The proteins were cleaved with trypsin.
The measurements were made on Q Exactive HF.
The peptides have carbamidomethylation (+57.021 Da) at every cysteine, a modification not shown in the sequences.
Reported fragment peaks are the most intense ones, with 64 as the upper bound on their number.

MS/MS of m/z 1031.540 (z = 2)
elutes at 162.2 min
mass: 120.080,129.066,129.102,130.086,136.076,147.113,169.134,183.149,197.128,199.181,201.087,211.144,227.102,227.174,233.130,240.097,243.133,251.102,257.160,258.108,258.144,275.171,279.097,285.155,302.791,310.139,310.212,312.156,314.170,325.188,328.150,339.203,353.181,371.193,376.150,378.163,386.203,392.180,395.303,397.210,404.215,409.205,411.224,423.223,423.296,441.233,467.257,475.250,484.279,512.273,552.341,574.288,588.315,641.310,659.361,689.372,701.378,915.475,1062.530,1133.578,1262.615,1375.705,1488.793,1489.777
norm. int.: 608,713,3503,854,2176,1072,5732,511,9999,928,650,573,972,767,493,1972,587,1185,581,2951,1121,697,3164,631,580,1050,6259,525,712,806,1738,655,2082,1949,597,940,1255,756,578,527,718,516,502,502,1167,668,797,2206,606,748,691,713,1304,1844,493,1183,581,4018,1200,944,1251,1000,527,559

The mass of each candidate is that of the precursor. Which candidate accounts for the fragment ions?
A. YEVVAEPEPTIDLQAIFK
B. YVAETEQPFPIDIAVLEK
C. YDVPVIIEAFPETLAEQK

Selected: C, YDVPVIIEAFPETLAEQK. Matched b and y ions: 2 for A, 1 for B and 14 for C.

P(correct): 0.99
Ions assigned:
147.113: y1
275.171: y2
404.215: y3
475.250: y4
689.372: y6
915.475: y8
1062.530: y9
1133.578: y10
1262.615: y11
1375.705: y12
1488.793: y13
279.097: b2
378.163: b3
574.288: b5
129.102: y1-H2O
130.086: y1-NH3
257.160: y2-H2O
258.144: y2-NH3
386.203: y3-H2O
251.102: a2
310.139: PET-H2O internal
310.212: PVI internal
312.156: DVP internal
314.170: IEA internal
328.150: PET internal
411.224: DVPV internal
423.296: PVII internal
441.233: PETL internal
512.273: PETLA internal
552.341: PVIIE internal
641.310: PETLAE internal
120.080: imm F
136.076: imm Y